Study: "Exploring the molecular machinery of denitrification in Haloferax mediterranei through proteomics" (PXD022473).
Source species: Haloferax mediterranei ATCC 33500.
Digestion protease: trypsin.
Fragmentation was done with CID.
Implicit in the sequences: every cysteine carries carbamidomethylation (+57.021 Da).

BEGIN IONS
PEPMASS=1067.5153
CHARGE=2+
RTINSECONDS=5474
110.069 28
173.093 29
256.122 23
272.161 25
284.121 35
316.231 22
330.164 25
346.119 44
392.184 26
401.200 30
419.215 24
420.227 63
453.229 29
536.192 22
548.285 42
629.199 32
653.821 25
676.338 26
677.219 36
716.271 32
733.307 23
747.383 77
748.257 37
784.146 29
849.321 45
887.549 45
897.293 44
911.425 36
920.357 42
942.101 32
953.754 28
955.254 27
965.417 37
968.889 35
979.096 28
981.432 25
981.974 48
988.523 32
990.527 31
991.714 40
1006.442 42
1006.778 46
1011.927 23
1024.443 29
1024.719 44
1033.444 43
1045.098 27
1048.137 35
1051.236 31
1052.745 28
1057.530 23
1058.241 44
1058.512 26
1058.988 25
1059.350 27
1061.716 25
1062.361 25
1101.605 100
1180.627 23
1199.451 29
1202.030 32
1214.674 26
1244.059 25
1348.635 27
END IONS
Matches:
#1 TATEDDTDAILQIAQQSWK [high, 99%]
PTMs: none; Calculated monoisotopic mass: 2133.0226 Da; Error: -3.1 ppm; Matched intensity: 28%; Backbone bonds with an ion: 9 of 18; Species: Haloferax mediterranei; Neutral mass: 2133.016 Da; Residues whose order the peaks leave open: T1-A2, T3-D8, Q12-I13, S17-K19
Peak labels: 173.093 (b2), 420.227 (y3), 548.285 (y4), 676.338 (y5), 716.271 (b7-H2O), 747.383 (y6), 849.321 (b8), 920.357 (b9), 988.523 (y8), 1033.444 (b10), 1058.512 (prec-H2O^2+), 1058.988 (prec-NH3^2+), 1101.605 (y9), 1214.674 (y10)